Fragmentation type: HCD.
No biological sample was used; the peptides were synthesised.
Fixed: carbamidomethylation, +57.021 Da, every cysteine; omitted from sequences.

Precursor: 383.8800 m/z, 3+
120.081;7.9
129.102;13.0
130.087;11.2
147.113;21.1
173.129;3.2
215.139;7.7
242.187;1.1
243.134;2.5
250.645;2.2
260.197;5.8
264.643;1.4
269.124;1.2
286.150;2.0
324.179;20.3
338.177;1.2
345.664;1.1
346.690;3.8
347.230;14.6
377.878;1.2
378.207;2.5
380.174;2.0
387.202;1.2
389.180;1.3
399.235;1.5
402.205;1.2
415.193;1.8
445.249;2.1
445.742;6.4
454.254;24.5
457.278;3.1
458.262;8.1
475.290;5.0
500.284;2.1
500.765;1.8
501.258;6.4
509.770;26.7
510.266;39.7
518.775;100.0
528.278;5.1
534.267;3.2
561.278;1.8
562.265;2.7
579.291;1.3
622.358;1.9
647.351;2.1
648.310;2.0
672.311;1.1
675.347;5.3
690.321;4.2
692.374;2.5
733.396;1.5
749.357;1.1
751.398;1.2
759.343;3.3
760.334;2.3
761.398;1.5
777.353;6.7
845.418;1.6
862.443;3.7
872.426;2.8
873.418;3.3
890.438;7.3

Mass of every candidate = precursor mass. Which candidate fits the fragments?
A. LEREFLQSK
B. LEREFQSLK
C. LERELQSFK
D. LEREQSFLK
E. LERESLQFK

Candidate B. b and y ions that find a matching peak: 12 for A, 16 for B, 9 for C, 11 for D and 9 for E.

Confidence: 99%
Peak identities: 120.081 (immonium F) | 129.102 (y1-H2O) | 130.087 (y1-NH3) | 147.113 (y1) | 215.139 (a2) | 242.187 (y2-H2O) | 243.134 (b2) | 260.197 (y2) | 264.643 (b4 2+) | 286.150 (int(ER)) | 338.177 (b5 2+) | 347.230 (y3) | 377.878 (parent-H2O 3+) | 378.207 (parent-NH3 3+) | 399.235 (b3) | 402.205 (b6 2+) | 415.193 (int(ERE)) | 445.249 (y7-H2O 2+) | 445.742 (y7-NH3 2+) | 454.254 (y7 2+) | 457.278 (y4-H2O) | 458.262 (y4-NH3) | 475.290 (y4) | 500.284 (a4) | 509.770 (y8-H2O 2+) | 510.266 (b4-H2O) | 518.775 (y8 2+) | 528.278 (b4) | 561.278 (int(REFQ)) | 562.265 (int(EREF)) | 622.358 (y5) | 647.351 (a5) | 675.347 (b5) | 733.396 (y6-H2O) | 751.398 (y6) | 862.443 (a7) | 872.426 (b7-H2O) | 873.418 (b7-NH3) | 890.438 (b7)